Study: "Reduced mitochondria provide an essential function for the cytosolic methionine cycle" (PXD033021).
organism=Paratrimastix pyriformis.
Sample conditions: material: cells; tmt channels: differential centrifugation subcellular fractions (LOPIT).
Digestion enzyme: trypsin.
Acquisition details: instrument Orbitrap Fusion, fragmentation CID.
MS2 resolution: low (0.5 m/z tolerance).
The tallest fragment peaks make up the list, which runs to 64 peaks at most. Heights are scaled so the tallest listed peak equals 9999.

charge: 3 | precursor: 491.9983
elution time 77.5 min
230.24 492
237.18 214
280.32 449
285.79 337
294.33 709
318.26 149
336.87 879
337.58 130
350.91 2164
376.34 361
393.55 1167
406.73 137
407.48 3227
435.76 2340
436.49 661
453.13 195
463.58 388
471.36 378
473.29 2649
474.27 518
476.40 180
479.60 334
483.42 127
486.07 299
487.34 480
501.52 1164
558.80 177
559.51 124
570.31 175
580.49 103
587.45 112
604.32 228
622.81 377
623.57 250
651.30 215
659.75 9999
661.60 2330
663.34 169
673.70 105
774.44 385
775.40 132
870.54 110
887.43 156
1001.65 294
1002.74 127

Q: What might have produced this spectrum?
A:
1. (tmt)-K(tmt)LIGMPK(tmt) - very high, 99%

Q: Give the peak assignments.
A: y2^2+ (237.18), b1^2+ (294.33), b2^2+ (350.91), y1 (376.34), b3^2+ (407.48), b4^2+ (435.76), y2 (473.29), y2 isotope (474.27), p-H2O^3+ (486.07), b5^2+ (501.52), y3 (604.32), y5 (774.44), y5 isotope (775.40), b5 (1001.65), b5 isotope (1002.74)

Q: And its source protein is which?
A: Pyruvate:ferredoxin oxidoreductase (PAPYR_7937, A0ABQ8UEB4), residues 772 to 778.

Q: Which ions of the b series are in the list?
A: b1, b2, b3, b4 and b5.

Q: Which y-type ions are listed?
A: y1, y2, y3 and y5.